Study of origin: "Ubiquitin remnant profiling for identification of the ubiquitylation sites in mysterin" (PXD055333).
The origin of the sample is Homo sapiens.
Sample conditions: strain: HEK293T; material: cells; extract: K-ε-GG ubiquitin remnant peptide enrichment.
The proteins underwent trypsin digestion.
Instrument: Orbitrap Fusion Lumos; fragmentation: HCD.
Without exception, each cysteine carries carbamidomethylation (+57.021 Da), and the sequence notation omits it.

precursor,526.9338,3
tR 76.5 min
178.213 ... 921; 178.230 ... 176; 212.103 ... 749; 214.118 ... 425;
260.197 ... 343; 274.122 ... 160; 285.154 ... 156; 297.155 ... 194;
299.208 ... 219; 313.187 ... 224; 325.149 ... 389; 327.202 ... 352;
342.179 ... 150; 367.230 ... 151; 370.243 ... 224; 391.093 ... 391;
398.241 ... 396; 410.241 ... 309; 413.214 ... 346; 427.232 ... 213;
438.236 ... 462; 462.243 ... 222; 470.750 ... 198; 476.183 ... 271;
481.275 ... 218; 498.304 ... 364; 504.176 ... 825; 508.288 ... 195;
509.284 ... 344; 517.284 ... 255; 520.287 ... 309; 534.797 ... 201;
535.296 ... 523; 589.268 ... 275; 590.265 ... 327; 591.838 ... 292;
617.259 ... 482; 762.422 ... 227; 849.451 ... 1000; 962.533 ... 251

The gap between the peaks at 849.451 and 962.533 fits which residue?
The gap equals 113.082 and corresponds to leucine or isoleucine (L/I), which has a residue mass of 113.084.

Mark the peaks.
{"y2+ +KI": 260.20, "y5+ +K[GG]ME": 762.42, "y6+ +S": 849.45, "y7+ +I": 962.53, "b2+ +IC": 274.12, "b4+ +DD": 504.18, "b5+ +L": 617.26, "a4+": 476.18, "a5+": 589.27, "int. CDD": 391.09, "int. SK[GG]ME": 590.27}

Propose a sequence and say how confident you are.
- ICDDLISK[GG]MEKI (90%)
- ICDDLISKMEK[GG]I (5%)